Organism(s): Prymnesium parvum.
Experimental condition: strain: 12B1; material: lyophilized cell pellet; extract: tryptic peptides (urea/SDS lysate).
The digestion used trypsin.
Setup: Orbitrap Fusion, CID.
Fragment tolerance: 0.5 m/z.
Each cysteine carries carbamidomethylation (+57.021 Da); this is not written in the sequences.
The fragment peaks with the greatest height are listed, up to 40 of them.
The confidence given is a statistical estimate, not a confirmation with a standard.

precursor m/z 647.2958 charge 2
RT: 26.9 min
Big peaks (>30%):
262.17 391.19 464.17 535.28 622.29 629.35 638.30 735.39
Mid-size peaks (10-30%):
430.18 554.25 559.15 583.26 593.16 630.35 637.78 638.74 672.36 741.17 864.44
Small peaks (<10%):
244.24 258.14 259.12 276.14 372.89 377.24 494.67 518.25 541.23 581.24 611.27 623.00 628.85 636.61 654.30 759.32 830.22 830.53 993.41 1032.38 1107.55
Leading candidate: VSNEELSASDSR
Confidence in the match: confident, 99%
PTMs: none
Calculated mass: 1292.5844 Da
Error: -5.7 ppm
Explained intensity: 60%
Cleavages seen: 9 of 11
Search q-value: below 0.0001
Residues whose order the peaks leave open: V1-S2, S11-R12
Peak assignments:
m/z 244.24: y2-18
m/z 262.17: y2
m/z 377.24: y3
m/z 430.18: b4
m/z 464.17: y4
m/z 518.25: y5-17
m/z 535.28: y5
m/z 541.23: b5-18
m/z 554.25: y10^2
m/z 559.15: b5
m/z 622.29: y6
m/z 638.30: parent-18^2
m/z 654.30: b6-18
m/z 672.36: b6
m/z 735.39: y7
m/z 759.32: b7
m/z 830.53: b8
m/z 864.44: y8
m/z 993.41: y9
m/z 1032.38: b10
m/z 1107.55: y10